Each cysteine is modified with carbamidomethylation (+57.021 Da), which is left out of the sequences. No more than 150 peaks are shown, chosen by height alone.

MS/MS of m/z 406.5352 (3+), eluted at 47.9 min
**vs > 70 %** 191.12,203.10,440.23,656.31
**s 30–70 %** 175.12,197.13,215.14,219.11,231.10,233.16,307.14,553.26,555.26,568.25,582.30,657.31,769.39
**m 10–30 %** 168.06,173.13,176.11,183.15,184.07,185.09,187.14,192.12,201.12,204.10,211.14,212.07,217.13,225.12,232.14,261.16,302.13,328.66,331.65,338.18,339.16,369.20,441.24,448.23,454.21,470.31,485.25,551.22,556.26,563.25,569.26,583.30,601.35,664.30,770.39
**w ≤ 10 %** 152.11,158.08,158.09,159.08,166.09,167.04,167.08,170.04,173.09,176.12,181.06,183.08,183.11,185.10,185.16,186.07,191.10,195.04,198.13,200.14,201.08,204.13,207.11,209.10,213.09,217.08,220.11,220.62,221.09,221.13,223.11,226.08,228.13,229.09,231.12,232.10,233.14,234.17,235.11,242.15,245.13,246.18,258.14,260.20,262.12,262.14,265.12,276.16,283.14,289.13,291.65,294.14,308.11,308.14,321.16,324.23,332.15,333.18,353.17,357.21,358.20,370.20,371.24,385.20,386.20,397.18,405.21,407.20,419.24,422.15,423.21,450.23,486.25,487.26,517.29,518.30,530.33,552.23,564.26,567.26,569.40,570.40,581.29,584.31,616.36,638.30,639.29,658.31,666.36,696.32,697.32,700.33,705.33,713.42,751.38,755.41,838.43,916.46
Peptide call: TEAFLTDAHGR, probability 99%
Modified residues: none; Elemental formula: C52H80N16O18; Intensity explained: 38%; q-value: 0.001; Order not fixed by the main ion series: T1-E2
Matched peaks: 158.09 = y1-NH3, 175.12 = y1, 176.12 = y1 13C, 185.10 = y3 2+, 203.10 = a2, 204.10 = a2 13C, 213.09 = b2-H2O, 220.62 = y4 2+, 231.10 = b2, 232.10 = b2 13C, 232.14 = y2, 233.14 = y2 13C, 302.13 = b3, 328.66 = y6 2+, 369.20 = y3, 370.20 = y3 13C, 385.20 = y7 2+, 423.21 = y4-NH3, 440.23 = y4, 441.24 = y4 13C, 485.25 = y9-H2O 2+, 555.26 = y5, 556.26 = y5 13C, 638.30 = y6-H2O, 656.31 = y6, 657.31 = y6 13C, 658.31 = y6 13C2, 751.38 = y7-H2O, 769.39 = y7, 770.39 = y7 13C, 916.46 = y8

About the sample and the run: The proteins had been digested by trypsin. The peptides were measured on Q Exactive.